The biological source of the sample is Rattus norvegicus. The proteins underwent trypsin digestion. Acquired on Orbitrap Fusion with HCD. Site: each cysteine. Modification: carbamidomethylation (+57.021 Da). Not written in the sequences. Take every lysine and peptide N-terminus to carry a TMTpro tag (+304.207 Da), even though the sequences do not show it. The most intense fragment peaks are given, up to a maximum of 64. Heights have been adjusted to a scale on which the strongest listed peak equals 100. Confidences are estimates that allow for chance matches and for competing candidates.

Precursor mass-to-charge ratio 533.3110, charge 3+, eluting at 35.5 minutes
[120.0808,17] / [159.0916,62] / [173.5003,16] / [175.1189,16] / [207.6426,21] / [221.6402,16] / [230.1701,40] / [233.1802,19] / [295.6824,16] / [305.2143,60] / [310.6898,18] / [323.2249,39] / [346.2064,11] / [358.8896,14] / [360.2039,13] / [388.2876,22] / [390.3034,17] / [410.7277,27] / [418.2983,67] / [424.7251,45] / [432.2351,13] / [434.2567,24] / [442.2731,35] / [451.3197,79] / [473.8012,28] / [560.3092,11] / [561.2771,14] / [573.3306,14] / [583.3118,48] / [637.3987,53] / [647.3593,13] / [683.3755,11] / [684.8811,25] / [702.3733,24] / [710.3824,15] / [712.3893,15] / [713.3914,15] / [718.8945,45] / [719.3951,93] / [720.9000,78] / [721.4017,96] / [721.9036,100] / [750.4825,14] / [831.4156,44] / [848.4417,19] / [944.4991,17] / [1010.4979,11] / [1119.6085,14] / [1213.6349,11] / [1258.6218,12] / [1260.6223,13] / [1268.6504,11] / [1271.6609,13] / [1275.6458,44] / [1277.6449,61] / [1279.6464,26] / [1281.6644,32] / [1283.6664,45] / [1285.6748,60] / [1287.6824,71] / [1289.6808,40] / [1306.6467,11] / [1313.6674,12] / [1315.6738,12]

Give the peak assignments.
719.3951: b3 | 451.3197: y1 | 159.0916: imm W | 305.2143: whole tag | 637.3987: y2 | 424.7251: b4^2 | 831.4156: b4-NH3 | 434.2567: b1 | 702.3733: b3-NH3 | 848.4417: b4 | 310.6898: y2-NH3^2 | 944.4991: b5-NH3 | 295.6824: b2^2 | 750.4825: y3 | 573.3306: b2-NH3 | 360.2039: b3^2

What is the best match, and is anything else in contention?
EREELWK 0.99

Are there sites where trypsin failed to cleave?
1 missed, following R2.

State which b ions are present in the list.
b1, b2, b3 and b4.